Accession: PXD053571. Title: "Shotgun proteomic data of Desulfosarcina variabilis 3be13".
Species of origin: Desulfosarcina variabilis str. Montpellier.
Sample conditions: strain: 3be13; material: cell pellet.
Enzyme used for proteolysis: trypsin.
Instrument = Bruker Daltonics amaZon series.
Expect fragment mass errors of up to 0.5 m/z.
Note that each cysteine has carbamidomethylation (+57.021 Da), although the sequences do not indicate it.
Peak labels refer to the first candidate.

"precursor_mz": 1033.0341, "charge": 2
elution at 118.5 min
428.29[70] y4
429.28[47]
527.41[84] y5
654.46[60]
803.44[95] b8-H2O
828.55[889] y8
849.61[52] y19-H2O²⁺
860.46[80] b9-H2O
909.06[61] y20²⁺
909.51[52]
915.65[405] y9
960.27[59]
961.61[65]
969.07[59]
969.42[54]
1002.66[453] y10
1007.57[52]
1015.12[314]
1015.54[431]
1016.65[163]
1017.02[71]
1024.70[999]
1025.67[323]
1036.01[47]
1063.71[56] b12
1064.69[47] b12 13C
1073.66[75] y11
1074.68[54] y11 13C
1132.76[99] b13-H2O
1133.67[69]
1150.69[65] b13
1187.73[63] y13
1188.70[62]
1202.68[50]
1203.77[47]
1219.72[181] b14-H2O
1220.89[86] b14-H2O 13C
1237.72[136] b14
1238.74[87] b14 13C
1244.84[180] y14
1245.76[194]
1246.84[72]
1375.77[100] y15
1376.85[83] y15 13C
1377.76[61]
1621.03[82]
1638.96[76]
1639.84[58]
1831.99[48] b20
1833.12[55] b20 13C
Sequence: FTTLAGVMGGGASSPGFVGHSK (99%)
Modifications: none
Elemental formula: C91H141N25O28S
Monoisotopic mass: 2064.0099 Da
Precursor mass error: +21.2 ppm
Bond coverage: 11 of 21
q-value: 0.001